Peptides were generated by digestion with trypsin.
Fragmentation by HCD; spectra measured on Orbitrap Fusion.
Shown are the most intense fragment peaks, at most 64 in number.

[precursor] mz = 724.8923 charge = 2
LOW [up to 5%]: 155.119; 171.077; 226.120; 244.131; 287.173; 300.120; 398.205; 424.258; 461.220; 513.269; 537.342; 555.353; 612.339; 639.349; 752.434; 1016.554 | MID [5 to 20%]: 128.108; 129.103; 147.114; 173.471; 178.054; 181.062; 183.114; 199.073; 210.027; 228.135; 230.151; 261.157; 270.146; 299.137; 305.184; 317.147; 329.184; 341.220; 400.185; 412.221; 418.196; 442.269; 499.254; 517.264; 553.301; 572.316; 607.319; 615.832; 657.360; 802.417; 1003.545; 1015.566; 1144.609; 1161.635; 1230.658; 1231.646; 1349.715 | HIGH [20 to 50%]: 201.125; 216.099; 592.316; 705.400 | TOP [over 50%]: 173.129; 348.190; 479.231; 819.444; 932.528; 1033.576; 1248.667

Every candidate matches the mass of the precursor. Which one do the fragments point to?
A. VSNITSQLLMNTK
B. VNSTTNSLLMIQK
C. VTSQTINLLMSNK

C

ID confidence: very high, 99%
Explained peaks: 129.103: y1-H2O | 147.114: y1 | 173.129: a2 | 183.114: b2-H2O | 201.125: b2 | 216.099: int(SQ) | 228.135: int(IN) | 244.131: y2-NH3 | 261.157: y2 | 270.146: b3-H2O | 299.137: int(TSQ-H2O) | 317.147: int(TSQ) | 329.184: int(TIN) | 341.220: int(INL) | 348.190: y3 | 398.205: b4-H2O | 418.196: int(TSQT) | 442.269: int(TINL) | 461.220: y4-H2O | 479.231: y4 | 499.254: b5-H2O | 517.264: b5 | 572.316: y10-H2O²⁺ | 592.316: y5 | 612.339: b6-H2O | 615.832: y11-H2O²⁺ | 705.400: y6 | 802.417: y7-NH3 | 819.444: y7 | 932.528: y8 | 1015.566: y9-H2O | 1016.554: y9-NH3 | 1033.576: y9 | 1144.609: y10-NH3 | 1161.635: y10 | 1230.658: y11-H2O | 1231.646: y11-NH3 | 1248.667: y11 | 1349.715: y12